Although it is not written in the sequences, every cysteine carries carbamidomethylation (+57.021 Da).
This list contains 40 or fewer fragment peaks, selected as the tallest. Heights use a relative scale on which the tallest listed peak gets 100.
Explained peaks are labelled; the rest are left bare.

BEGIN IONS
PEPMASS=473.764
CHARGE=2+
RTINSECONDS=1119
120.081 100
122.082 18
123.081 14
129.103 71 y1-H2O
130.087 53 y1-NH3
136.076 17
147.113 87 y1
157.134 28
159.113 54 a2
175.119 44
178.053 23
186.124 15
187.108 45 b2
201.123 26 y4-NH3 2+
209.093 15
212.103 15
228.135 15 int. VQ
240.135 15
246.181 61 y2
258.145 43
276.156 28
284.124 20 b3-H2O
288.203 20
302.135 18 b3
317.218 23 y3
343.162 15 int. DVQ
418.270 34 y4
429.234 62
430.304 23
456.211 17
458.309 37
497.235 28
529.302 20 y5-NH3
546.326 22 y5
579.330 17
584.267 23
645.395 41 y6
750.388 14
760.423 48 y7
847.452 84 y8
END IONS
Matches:
1. VSDVQTAVK [confident]
Modified residues: none | Elemental formula: C40H71N11O15 | Explained intensity: 55% | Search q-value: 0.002 | Termini: one end was not made by the enzyme

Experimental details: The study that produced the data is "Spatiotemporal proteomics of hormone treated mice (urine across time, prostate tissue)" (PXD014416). Derived from Mus musculus. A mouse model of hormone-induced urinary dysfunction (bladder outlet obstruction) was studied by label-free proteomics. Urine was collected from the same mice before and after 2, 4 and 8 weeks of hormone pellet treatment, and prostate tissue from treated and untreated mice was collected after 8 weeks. Sample details: material: urine; treatment: untreated (before hormone pellet); time: 0 weeks. The protein sample was treated with trypsin for digestion. Tandem mass spectra were obtained on Q Exactive by means of HCD fragmentation.